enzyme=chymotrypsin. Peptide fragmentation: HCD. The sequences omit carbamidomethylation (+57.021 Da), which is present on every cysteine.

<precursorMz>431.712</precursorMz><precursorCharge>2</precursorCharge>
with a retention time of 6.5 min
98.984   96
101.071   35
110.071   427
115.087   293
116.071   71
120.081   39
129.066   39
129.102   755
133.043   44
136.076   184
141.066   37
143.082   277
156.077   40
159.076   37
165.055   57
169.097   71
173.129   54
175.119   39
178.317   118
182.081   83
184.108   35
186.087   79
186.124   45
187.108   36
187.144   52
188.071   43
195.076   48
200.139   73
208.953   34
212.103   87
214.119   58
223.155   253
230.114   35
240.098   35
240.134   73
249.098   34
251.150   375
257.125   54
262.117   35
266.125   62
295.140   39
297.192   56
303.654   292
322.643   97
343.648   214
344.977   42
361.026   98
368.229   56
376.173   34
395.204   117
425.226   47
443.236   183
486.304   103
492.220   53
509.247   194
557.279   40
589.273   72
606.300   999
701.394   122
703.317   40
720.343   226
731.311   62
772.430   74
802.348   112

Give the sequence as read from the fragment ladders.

Given a precursor m/z of 431.712 and a charge of 2+, the neutral mass equals 861.409 Da.

y-ion ladder, read starting at the C-terminus, from H2O plus a proton (19.018):
y1 182.081: +163.063 = Y
y3 395.204: +213.123 = a mass that would fit G + R, or N + V
y4 509.247: +114.043 = N
y5 606.300: +97.053 = P
y6 720.343: +114.043 = N
Last y ion to MH+: 142.07 = tentatively A + A

b ladder as read from the N-terminus, with a proton (1.007) as the base:
b2 143.082: +142.075 = tentatively A + A
b3 257.125: +114.043 = N

So far the sequence reads [gap 142.075]NPN[gap 213.123]Y, with masses in place of the unread parts.

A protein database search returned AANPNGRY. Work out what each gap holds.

The gap of 142.075 is AA, calculated 142.074.
The gap of 213.123 is GR, calculated 213.123.
Whole peptide: calculated 861.409 Da, measured 861.409.

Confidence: 0.99
Peak labels: 606.30 y5; 115.09 a2; 303.65 y5^2; 143.08 b2; 720.34 y6; 509.25 y4; 136.08 imm. Y; 395.20 y3; 182.08 y1; 589.27 y5-NH3; 257.13 b3; 492.22 y4-NH3; 425.23 internal PNGR; 703.32 y6-NH3; 295.14 y5-NH3^2; 240.10 b3-NH3